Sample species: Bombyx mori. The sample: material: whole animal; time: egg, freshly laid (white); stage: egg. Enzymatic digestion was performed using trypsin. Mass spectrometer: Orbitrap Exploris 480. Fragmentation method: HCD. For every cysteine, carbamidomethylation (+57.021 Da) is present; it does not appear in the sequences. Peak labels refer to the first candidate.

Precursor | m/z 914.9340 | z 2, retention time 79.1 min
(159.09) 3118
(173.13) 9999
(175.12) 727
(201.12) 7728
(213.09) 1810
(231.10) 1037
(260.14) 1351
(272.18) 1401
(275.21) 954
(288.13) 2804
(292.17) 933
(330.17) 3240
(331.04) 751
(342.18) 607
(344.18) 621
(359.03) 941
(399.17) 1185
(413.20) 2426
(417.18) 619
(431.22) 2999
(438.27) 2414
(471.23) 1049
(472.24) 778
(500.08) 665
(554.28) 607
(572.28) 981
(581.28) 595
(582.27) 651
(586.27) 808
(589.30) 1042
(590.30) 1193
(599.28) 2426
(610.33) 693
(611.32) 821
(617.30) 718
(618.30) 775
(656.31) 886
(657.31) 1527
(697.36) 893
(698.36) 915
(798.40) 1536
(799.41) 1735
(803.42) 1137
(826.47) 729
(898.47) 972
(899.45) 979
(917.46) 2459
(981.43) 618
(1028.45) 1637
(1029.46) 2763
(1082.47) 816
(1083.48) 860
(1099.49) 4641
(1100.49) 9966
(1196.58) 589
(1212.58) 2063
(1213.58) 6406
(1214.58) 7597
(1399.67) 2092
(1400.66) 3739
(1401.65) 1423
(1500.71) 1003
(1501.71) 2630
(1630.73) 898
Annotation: 159.09 imm. W; 173.13 a2; 201.12 b2; 275.21 y2; 330.17 b3; 344.18 int. LET; 399.17 int. ETW-H2O; 413.20 b4-H2O; 417.18 int. ETW; 431.22 b4; 438.27 y3; 589.30 a5; 599.28 b5-H2O; 610.33 y5; 617.30 b5; 697.36 y6; 798.40 y7; 1028.45 y9; 1082.47 y10-NH3; 1083.48 y10-NH3 isotope; 1099.49 y10; 1212.58 y11
Top hit: SLETWIADDTSGDYKK
Estimated confidence: 99%
Calculated mass: 1827.8527 Da | Precursor mass error: +0.4 ppm | Cleavages seen: 11 of 15 | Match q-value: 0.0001 | Residues whose order the peaks leave open: S1-L2, G12-D13